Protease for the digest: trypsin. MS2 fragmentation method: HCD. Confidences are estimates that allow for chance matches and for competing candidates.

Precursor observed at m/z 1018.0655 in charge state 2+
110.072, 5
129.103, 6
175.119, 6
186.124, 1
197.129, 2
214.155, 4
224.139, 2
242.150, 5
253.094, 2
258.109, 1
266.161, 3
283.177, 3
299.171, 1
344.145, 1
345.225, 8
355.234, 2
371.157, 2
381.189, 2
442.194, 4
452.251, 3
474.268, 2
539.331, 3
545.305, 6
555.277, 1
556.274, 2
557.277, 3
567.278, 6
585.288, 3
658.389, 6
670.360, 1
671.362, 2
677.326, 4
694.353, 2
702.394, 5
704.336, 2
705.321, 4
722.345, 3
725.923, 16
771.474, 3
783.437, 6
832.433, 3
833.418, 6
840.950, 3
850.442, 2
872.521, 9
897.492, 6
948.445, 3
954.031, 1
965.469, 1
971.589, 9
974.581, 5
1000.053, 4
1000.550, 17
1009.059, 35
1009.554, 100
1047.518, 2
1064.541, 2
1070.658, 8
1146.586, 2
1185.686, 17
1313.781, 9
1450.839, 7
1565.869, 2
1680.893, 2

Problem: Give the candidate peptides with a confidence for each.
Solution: QLLDDHKDVVTLLAEGLR, probability 99%

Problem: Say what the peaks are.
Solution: 110.072 (Imm-H), 175.119 (y1), 214.155 (a2), 224.139 (b2-H2O), 242.150 (b2), 253.094 (internal DH), 258.109 (internal AEG), 266.161 (internal HK), 344.145 (internal LDD), 345.225 (y3), 355.234 (b3), 381.189 (internal DHK), 452.251 (b4-H2O), 474.268 (y4), 545.305 (y5), 567.278 (b5-H2O), 585.288 (b5), 658.389 (y6), 694.353 (a6), 704.336 (b6-H2O), 705.321 (b6-NH3), 722.345 (b6), 725.923 (y13^2), 771.474 (y7), 783.437 (y14^2), 832.433 (b7-H2O), 833.418 (b7-NH3), 840.950 (y15^2), 850.442 (b7), 872.521 (y8), 897.492 (y16^2), 948.445 (b8-NH3), 954.031 (y17^2), 965.469 (b8), 971.589 (y9), 1009.059 (prec-H2O^2), 1009.554 (prec-NH3^2), 1047.518 (b9-NH3), 1064.541 (b9), 1070.658 (y10), 1146.586 (b10-NH3), 1185.686 (y11), 1313.781 (y12), 1450.839 (y13), 1565.869 (y14), 1680.893 (y15)

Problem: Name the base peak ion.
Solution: The peak at m/z 1009.554 is the ion prec-NH3^2, which here means the whole peptide after loss of ammonia.

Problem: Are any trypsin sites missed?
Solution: Number missed: 1, directly after K7.